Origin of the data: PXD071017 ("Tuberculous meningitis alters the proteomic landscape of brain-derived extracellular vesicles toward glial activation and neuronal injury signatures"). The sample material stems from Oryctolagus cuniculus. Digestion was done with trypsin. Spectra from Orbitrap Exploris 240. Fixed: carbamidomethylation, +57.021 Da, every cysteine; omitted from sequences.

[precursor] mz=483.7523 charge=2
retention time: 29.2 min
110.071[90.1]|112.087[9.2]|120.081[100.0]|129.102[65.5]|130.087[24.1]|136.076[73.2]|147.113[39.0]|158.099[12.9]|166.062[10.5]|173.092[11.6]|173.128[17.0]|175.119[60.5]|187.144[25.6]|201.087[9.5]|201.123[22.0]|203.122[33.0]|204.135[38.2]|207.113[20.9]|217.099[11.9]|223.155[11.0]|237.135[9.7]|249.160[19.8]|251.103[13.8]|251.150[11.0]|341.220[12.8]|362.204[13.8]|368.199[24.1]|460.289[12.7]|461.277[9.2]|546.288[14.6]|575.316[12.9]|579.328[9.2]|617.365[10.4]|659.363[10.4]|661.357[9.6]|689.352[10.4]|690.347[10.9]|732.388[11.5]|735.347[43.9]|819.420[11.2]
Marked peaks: 147.113 y_1 +K; 362.204 y_3 +TN; 461.277 y_4 +V; 661.357 y_6 +AE; 732.388 y_7 +A; 819.420 y_8 +S; 129.102 y_1-H2O; 130.087 y_1-NH3; 217.099 b_2-H2O; 207.113 a_2; 120.081 Imm-F
Top hit: FSAAEVTNK
Conf.: 0.90
Alternatives: none
Chemical formula: C42H67N11O15
Cleavages seen: 6 of 8
Protein's organism: Oryctolagus cuniculus
Precursor neutral mass: 965.490 Da
Stretches of unproven order: A4-E5, T7-N8